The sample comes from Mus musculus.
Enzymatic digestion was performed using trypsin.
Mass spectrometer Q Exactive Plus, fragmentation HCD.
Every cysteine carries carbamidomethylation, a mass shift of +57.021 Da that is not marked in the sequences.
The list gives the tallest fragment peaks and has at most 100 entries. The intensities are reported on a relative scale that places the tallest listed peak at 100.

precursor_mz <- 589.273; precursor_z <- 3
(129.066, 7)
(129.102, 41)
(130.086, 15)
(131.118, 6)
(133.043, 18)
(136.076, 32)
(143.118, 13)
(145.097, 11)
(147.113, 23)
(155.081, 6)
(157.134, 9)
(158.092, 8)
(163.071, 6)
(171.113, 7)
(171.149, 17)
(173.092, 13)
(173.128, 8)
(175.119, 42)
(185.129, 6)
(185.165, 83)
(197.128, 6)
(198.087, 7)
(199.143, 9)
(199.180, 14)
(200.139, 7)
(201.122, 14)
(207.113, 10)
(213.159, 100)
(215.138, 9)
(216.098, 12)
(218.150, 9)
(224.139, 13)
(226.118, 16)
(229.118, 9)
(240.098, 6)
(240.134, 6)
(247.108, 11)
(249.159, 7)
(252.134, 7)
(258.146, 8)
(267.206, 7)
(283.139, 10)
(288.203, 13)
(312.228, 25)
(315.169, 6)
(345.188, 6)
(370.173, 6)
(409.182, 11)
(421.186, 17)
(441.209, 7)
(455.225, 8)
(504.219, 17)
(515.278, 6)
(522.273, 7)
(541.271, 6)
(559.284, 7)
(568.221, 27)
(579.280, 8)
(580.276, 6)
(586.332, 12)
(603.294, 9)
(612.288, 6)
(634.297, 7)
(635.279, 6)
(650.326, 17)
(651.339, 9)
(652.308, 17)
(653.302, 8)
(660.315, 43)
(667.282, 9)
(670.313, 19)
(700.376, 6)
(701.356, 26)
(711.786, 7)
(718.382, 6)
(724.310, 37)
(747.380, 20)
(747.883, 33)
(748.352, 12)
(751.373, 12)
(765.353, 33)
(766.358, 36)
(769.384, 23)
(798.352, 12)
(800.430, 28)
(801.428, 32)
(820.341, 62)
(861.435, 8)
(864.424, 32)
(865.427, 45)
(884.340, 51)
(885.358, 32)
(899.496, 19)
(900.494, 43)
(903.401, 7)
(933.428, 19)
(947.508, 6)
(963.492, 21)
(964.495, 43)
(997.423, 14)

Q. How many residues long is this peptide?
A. The peptide has 16 residues.

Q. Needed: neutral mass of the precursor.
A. The calculation (m/z − 1.00728) × 3 returns 1764.797 Da.

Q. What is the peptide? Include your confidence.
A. TAGPQSQVLCGVM(ox)MDR
Certainty: 0.95

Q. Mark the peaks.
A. 133.04 = C(cam) immonium; 145.10 = a2+; 155.08 = b2-H2O+; 158.09 = y1-NH3+; 173.09 = b2+; 175.12 = y1+; 226.12 = internal AGP; 283.14 = internal GPQ; 370.17 = internal GPQS; 421.19 = y3+; 441.21 = internal PQSQ; 455.23 = b5+; 568.22 = y4+; 603.29 = y5-CH4SO+; 652.31 = b7-H2O+; 660.32 = y6-CH4SO+; 670.31 = b7+; 724.31 = y6+; 751.37 = b8-H2O+; 769.38 = b8+; 820.34 = y7-CH4SO+; 884.34 = y7+; 933.43 = y8-CH4SO+; 997.42 = y8+

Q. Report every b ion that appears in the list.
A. b2, b5, b7 and b8.

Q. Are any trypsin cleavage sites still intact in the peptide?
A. No missed sites.